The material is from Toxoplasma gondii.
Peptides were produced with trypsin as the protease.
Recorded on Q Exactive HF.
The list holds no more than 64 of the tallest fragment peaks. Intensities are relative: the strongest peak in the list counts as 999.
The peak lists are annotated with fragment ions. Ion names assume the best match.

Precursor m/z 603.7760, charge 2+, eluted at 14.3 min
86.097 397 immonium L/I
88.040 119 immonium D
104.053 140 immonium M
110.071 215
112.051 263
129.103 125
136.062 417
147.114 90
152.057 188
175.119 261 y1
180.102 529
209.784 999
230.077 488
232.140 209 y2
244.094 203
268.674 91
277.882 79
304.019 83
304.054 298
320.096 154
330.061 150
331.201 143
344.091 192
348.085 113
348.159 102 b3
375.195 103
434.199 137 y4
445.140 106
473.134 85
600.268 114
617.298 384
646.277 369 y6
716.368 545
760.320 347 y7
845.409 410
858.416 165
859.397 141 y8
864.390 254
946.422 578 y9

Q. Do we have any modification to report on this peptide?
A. Yes; oxidation on M2.

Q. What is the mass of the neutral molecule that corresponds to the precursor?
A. The expression (m/z − 1.00728) × 2 evaluates to 1205.537 Da.

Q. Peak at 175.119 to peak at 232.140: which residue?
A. The two peaks differ by 57.021; this matches glycine (G), residue mass 57.021.

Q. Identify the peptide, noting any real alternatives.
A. IM[+15.9949]SVNPDSDGR
How sure: 99%

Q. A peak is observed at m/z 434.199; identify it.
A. At m/z 434.199: y4, corresponding to the last 4 residues (SDGR), charge 1+.

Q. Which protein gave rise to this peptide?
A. protein disulfide-isomerase (TGME49_224060, A0A125YVC1), residues 414 to 424.

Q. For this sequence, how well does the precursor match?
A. Theory gives m/z 603.7746; the error is then +2.3 ppm.